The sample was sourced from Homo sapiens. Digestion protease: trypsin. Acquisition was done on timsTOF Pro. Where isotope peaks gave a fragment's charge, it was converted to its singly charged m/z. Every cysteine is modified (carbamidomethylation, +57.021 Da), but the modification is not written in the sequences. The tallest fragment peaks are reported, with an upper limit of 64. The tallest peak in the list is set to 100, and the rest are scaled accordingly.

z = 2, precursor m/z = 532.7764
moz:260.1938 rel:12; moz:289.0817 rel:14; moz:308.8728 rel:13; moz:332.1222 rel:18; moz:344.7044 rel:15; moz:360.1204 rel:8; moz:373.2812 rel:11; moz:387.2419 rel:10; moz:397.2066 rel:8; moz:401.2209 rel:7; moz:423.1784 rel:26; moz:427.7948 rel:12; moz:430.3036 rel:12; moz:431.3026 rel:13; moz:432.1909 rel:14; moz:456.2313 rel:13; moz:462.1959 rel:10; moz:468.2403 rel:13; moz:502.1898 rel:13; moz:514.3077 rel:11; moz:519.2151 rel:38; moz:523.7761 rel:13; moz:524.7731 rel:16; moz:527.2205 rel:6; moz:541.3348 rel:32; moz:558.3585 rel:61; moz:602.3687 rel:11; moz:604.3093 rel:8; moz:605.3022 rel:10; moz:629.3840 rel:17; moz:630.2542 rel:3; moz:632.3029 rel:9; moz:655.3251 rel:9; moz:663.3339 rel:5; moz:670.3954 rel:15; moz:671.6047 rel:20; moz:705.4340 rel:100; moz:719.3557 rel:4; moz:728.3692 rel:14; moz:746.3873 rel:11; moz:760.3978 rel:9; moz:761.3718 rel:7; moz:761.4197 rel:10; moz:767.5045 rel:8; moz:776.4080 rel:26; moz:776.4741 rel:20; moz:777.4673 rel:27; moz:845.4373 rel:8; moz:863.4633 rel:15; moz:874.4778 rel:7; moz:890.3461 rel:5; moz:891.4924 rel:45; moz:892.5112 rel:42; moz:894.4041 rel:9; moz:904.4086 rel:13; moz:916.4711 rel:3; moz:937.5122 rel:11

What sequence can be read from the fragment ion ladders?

A neutral mass of 1063.538 Da follows from the precursor at m/z 532.7764 with charge 2+.

From a start of water plus a proton (19.018), the y ions read from the C-terminal end:
y2 260.1938: +241.1760 = a mass that would fit K + L/I
y3 373.2812: +113.0874 = L/I
y4 430.3036: +57.0224 = G
y5 558.3585: +128.0549 = Q
y6 705.4340: +147.0755 = F
y7 776.4741: +71.0401 = A
y8 891.4924: +115.0183 = D
The whole peptide (MH+) lies 173.05 above the last y ion, matching M with the terminal +42.01

Beginning at a proton (1.007), read the b ions from the N-terminus:
b2 289.0817: +288.0744 = a mass that would fit C(+57.02) + Q
b3 360.1204: +71.0387 = A

Result: [Acetyl]-MDAFQGL[241.1760 Da], incomplete where a mass is shown. Each L may be isoleucine.

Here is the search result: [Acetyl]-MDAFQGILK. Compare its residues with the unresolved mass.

The gap of 241.1760 is LK, calculated 241.179.
Total: 1063.537 Da calculated, 1063.538 Da from the precursor.

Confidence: firm, 99%
Ion assignments: y2+ at 260.1938, y3+ at 373.2812, y4+ at 430.3036, y5+ at 558.3585, y6+ at 705.4340, y7+ at 776.4741, y8+ at 891.4924, b2+ at 289.0817, b3+ at 360.1204, y5-NH3+ at 541.3348, y6-NH3++ at 344.7044, y8-NH3+ at 874.4778, a3+ at 332.1222, precursor-H2O++ at 523.7761, DAFQ internal at 462.1959